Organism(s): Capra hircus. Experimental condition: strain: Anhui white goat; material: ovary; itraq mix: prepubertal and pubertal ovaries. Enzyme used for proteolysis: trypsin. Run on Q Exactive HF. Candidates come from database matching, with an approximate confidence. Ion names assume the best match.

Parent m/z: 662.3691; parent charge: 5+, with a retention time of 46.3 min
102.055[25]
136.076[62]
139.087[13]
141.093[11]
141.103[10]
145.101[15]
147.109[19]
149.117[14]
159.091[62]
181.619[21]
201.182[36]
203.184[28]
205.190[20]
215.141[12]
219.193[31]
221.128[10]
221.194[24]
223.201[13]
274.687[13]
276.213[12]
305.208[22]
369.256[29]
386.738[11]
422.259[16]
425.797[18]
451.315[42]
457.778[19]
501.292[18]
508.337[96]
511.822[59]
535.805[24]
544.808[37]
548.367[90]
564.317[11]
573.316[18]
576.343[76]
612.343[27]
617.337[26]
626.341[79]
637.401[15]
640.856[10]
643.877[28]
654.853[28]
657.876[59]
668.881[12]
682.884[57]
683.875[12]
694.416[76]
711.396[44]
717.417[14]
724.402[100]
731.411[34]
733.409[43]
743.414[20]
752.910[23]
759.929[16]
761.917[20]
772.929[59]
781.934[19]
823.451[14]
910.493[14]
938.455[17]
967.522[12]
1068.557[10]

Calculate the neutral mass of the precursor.
The expression (m/z − 1.00728) × 5 evaluates to 3306.809 Da.

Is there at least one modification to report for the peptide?
Yes, modified as follows: an iTRAQ 8-plex tag on the N-terminus, an iTRAQ 8-plex tag on K1, carbamidomethylation on C13, an iTRAQ 8-plex tag on K14 and an iTRAQ 8-plex tag on K17.

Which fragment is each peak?
548.367  y2
576.343  b5++
136.076  imm(Y)
657.876  b6++
511.822  b4++
772.929  b8-H2O++
451.315  y1
731.411  b7++
369.256  b1++
102.055  imm(E)
305.208  intact tag
743.414  y7++
781.934  b8++
425.797  b2++
274.687  y2++
683.875  y6-H2O++

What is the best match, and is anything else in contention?
[iTRAQ8plex]-K[iTRAQ8plex]IGDEYFTFITEC[Carbamidomethyl]K[iTRAQ8plex]DPK[iTRAQ8plex] (confidence 99%)

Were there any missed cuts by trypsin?
Yes; the enzyme missed 2, after K1 and K14.

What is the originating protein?
T-complex protein 1 subunit gamma (CCT3, A0A452E968), residues 354 to 370; it is shared, with other genes numbering 2.

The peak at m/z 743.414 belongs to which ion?
That peak, m/z 743.414, is y7++: the last 7 residues (TECKDPK), charge 2+.

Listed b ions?
b1, b2, b4, b5, b6, b7 and b8.